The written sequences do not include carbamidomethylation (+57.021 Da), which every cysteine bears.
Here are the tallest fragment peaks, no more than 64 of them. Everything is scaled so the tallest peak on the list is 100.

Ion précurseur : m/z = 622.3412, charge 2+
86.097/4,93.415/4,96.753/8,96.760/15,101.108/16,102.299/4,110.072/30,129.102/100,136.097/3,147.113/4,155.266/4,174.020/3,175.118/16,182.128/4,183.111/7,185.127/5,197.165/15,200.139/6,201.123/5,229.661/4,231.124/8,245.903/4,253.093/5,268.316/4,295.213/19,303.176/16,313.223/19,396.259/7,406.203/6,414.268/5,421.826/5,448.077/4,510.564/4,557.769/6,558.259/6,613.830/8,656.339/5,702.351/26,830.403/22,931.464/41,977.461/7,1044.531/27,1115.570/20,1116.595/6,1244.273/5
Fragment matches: 175.118 -> y1 +R, 303.176 -> y3 +GA, 702.351 -> y7, 830.403 -> y8 +Q, 931.464 -> y9 +T, 1044.531 -> y10 +L, 1115.570 -> y11 +A, 200.139 -> b2 +KA, 313.223 -> b3 +L, 414.268 -> b4 +T, 182.128 -> b2-H2O, 183.111 -> b2-NH3, 295.213 -> b3-H2O, 396.259 -> b4-H2O, 101.108 -> a1, 613.830 -> precursor-NH3++, 185.127 -> int AL, 86.097 -> imm(L/I)
Suggested sequence: KALTQGNVEGAR (99%)
Modifications: none | Elemental formula: C51H90N18O18 | Calculated mass: 1242.6680 Da | Precursor error: -0.2 ppm | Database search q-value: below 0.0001 | Source protein: Uncharacterized protein (TRIADDRAFT_63571, B3RJD6) | Location: 35-46 | Measured neutral mass: 1242.668 Da

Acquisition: Sample origin: Trichoplax sp. H2. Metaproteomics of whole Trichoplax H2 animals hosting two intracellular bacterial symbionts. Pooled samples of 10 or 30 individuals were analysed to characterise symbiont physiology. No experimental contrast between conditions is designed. Digested with trypsin. The spectra come from Q Exactive, and fragmentation was by HCD.